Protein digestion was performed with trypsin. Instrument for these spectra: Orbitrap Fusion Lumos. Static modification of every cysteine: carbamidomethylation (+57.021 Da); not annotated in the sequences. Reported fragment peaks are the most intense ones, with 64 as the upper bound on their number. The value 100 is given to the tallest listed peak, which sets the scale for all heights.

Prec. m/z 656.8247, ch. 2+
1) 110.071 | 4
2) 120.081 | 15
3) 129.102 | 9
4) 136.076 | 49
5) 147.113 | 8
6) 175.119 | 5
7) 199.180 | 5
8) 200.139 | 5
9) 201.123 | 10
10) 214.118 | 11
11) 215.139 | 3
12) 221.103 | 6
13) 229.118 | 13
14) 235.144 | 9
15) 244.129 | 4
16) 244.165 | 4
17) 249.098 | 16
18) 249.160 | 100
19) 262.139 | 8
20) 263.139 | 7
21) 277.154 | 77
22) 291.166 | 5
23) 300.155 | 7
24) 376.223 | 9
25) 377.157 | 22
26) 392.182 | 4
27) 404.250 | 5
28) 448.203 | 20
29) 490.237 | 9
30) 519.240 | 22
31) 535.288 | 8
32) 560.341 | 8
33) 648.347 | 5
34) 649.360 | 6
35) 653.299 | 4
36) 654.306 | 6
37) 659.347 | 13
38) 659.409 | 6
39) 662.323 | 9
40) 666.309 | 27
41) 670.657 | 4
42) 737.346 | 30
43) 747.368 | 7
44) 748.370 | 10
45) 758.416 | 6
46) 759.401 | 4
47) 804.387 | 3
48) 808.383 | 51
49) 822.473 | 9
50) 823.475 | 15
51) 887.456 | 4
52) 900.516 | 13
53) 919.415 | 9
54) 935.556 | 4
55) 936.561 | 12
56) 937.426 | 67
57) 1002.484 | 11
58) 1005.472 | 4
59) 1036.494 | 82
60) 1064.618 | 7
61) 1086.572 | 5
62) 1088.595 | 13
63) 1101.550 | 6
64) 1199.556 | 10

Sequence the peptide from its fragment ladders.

Precursor neutral mass is 1311.635 Da (m/z 656.8247, charge state 2+).

y series read C-terminus first; origin at water plus a proton (19.018):
y1 147.113: +128.095 = K
y2 262.139: +115.026 = a mass that would fit D
y? 448.203: +186.064 = maybe W, or A + D, or E + G; order not shown
y? 519.240: +71.037 = A
y? 666.309: +147.069 = F
y? 737.346: +71.037 = A
y? 808.383: +71.037 = A
y? 937.426: +129.043 = E
y? 1036.494: +99.068 = V
y? 1199.556: +163.062 = Y
Subtracting the last y ion from MH+: 113.09 = L/I

b series, read from the N-terminus, starting from a proton (1.007):
b2 277.154: +276.147 = maybe L/I + Y; order not shown
b3 376.223: +99.069 = V

Combined: LYVEAAFA<gap 186.064><gap 115.026>K. These steps give only the mass of each gap. Each L may be isoleucine.

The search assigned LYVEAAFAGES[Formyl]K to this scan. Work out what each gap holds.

Gap 186.064 -> GE (186.064)
Gap 115.026 -> S[Formyl] (115.027)
The whole peptide comes to 1311.635 Da, against 1311.635 measured.

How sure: high, 90%
Peak assignments: a2+ = 249.16; y10+ = 1036.49; b2+ = 277.15; y9+ = 937.43; y8+ = 808.38; Y immonium = 136.08; y7+ = 737.35; y6+ = 666.31; y5+ = 519.24; y4+ = 448.20; F immonium = 120.08; int(VE) = 229.12; y11+ = 1199.56; int(VE-CO) = 201.12; y9-H2O+ = 919.42; int(YV-CO) = 235.14; b3+ = 376.22; y1-H2O+ = 129.10; y1+ = 147.11; y2+ = 262.14; int(VEA) = 300.16; int(YV) = 263.14; int(YVE) = 392.18; y2-H2O+ = 244.13